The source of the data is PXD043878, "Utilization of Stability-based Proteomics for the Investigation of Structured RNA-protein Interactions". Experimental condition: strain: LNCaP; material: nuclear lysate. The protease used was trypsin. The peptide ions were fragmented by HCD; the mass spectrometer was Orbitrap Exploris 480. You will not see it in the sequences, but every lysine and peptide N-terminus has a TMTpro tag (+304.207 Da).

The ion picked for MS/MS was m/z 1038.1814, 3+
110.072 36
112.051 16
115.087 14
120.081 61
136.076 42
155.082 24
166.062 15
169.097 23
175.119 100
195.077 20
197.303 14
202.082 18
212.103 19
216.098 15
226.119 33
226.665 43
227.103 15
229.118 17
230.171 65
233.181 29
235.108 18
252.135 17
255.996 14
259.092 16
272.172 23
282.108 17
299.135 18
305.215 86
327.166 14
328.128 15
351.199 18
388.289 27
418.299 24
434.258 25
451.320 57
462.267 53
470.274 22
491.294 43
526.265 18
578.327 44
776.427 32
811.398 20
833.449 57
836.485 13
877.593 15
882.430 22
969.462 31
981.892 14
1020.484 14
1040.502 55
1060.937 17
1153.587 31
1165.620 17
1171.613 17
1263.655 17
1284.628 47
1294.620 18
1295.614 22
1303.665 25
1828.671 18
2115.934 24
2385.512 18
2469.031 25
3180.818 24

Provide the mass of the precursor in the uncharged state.
Result 3111.522 Da; calc: (m/z − 1.00728) × 3.

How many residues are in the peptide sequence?
A total of 27 residues.

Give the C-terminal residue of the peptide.
Arginine [R].

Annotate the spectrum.
120.081 = imm F; 175.119 = y(1); 226.119 = int. GPA; 299.135 = int. SNP; 305.215 = intact tag; 327.166 = int. TGPA; 462.267 = y(4); 491.294 = b(1); 526.265 = int. PNSNI; 578.327 = b(2); 776.427 = b(4); 811.398 = y(7); 833.449 = b(5); 882.430 = y(8); 969.462 = y(9); 1040.502 = y(10); 1153.587 = y(11); 1171.613 = b(9)-18; 1284.628 = y(12); 1303.665 = b(10)

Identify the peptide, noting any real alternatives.
WSPTGPATSNPNSNIMLASASFDSTVR
Est. probability: 0.99

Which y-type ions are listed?
y1, y4, y7, y8, y9, y10, y11 and y12.

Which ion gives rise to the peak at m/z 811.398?
The ion at m/z 811.398 is y(7), corresponding to the last 7 residues (SFDSTVR), charge 1+.

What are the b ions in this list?
b1, b2, b4, b5 and b10.